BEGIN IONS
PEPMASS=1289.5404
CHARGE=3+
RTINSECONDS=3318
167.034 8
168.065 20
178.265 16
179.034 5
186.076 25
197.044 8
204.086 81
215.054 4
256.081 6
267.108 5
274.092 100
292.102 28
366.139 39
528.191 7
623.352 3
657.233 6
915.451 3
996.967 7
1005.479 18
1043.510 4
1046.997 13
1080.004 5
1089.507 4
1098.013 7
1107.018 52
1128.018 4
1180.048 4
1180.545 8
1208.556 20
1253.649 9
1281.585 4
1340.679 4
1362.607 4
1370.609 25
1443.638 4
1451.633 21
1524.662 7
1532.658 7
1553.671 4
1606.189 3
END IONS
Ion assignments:
mz,ion
623.35,y(5)
915.45,y(7) +YE
1043.51,y(8) +Q
1253.65,y(10) +PI
1340.68,y(11) +S
267.11,b(2) +HE
168.07,oxonium HexNAc-2H2O
186.08,oxonium HexNAc-H2O
204.09,oxonium HexNAc
274.09,oxonium NeuAc-H2O
292.10,oxonium NeuAc
366.14,oxonium HexHexNAc
528.19,oxonium Hex2HexNAc
657.23,oxonium HexHexNAcNeuAc
1005.48,Y0^2
1107.02,Y1^2
1180.05,Y1+Fuc^2
1208.56,Y2^2
1281.59,Y2+Fuc^2
1451.63,Y5^2
1180.55,Y1+Fuc^2 13C
Suggested sequence: HEN(+1856.66)TTSSPIQYEFSLTR [0.90]
Modified residues: an N-glycan of composition HexNAc3Hex5Fuc1NeuAc1 on N3
Elemental formula: C158H248N28O83
Monoisotopic mass: 3865.6046 Da
Precursor mass error: -1.4 ppm
Matched intensity: 77%
Measured neutral mass: 3865.599 Da
Stretches of unproven order: H1-E2, N3-S6, P8-I9, Y11-E12, F13-R17

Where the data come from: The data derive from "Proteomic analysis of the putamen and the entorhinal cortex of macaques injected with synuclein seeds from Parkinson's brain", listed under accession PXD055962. Sample conditions: organism: Papio (baboon). Proteolytic enzyme: trypsin. Spectra were recorded on Orbitrap Fusion Lumos using HCD fragmentation.